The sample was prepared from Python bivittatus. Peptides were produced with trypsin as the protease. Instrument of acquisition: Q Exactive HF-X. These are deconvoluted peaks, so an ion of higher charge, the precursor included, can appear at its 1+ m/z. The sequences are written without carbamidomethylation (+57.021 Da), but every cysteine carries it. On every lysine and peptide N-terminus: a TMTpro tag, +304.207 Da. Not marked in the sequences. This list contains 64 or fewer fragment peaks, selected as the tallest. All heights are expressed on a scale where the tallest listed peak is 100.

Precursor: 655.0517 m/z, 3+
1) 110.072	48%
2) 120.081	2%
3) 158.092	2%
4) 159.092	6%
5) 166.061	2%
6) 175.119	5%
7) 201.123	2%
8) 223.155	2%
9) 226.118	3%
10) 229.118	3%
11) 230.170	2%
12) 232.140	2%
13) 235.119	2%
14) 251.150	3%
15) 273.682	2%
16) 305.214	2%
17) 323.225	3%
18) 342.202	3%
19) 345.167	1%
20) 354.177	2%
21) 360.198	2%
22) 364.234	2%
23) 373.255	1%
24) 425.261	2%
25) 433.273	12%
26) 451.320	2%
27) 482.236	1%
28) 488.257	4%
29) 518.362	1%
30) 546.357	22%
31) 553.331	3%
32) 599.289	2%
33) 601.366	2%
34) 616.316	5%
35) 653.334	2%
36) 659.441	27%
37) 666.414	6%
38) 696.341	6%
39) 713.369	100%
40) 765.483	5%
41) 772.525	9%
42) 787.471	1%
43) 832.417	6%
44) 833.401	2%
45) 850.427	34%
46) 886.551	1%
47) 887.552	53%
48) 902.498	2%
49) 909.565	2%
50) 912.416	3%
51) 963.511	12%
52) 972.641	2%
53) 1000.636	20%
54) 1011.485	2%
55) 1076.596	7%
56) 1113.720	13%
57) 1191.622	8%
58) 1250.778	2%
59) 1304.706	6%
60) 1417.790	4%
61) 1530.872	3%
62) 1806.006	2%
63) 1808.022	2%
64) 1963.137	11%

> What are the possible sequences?
QLLLDILHPQQQGR (prob. 99%)

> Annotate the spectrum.
110.072 = imm. H, 158.092 = y1-NH3+, 175.119 = y1+, 201.123 = internal-LD-CO, 223.155 = internal-LH-CO, 226.118 = internal-PQ, 229.118 = internal-LD, 232.140 = y2+, 235.119 = internal-HP, 251.150 = internal-LH, 305.214 = intact tag, 342.202 = internal-LLD, 354.177 = internal-PQQ, 360.198 = y3+, 364.234 = internal-ILH, 433.273 = b1+, 482.236 = internal-PQQQ, 488.257 = y4+, 518.362 = a2+, 546.357 = b2+, 599.289 = y5-NH3+, 616.316 = y5+, 659.441 = b3+, 696.341 = y6-NH3+, 713.369 = y6+, 772.525 = b4+, 833.401 = y7-NH3+, 850.427 = y7+, 887.552 = b5+, 963.511 = y8+, 972.641 = a6+, 1000.636 = b6+, 1076.596 = y9+, 1113.720 = b7+, 1191.622 = y10+, 1250.778 = b8+, 1304.706 = y11+, 1417.790 = y12+, 1530.872 = y13+, 1963.137 = precursor+

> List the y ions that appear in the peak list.
y1, y2, y3, y4, y5, y6, y7, y8, y9, y10, y11, y12 and y13.

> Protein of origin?
Phosphorylase b kinase regulatory subunit (LOC103064981, A0A9F2Q314), residues 51 to 64.

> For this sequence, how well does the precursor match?
Expected m/z 655.0518; deviation -0.1 ppm.